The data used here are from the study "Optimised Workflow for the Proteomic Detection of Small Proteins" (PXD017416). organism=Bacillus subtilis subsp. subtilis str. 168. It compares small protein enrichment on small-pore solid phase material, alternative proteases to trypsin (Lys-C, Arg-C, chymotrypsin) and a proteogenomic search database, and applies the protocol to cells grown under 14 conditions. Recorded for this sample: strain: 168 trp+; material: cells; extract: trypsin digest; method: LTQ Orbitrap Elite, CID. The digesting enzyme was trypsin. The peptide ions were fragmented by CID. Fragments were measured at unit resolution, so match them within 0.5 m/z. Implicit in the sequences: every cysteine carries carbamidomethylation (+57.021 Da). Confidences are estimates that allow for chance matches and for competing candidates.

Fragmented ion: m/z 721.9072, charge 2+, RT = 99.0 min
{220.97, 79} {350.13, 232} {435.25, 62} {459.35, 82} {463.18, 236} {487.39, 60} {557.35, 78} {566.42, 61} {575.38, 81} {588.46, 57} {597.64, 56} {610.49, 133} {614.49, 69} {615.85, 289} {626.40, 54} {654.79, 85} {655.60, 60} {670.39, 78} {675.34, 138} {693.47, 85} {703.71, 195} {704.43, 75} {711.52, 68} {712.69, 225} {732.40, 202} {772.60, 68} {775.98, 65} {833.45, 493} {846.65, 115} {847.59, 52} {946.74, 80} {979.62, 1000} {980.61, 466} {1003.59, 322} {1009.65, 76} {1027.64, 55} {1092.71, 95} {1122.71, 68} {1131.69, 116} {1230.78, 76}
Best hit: VIVQGITGSTALFH
Posterior probability: 0.99
Mods: none | Theoretical neutral mass: 1441.7929 Da | Error: +4.8 ppm | Matched intensity: 43% | Cleavages seen: 9 of 13 | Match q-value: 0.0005 | Observed mass: 1441.800 Da | Stretches of unproven order: V1-I2, G5-I6, L12-H14
Interpreted peaks: 487.39 -> y4+, 588.46 -> y5+, 675.34 -> y6+, 732.40 -> y7+, 833.45 -> y8+, 1003.59 -> y10+, 1131.69 -> y11+, 566.42 -> y11++, 1230.78 -> y12+, 615.85 -> y12++, 610.49 -> b6+, 711.52 -> b7+, 1027.64 -> b11+, 557.35 -> y11-H2O++, 693.47 -> b7-H2O+, 1009.65 -> b11-H2O+, 1122.71 -> b12-H2O+, 712.69 -> prec-H2O++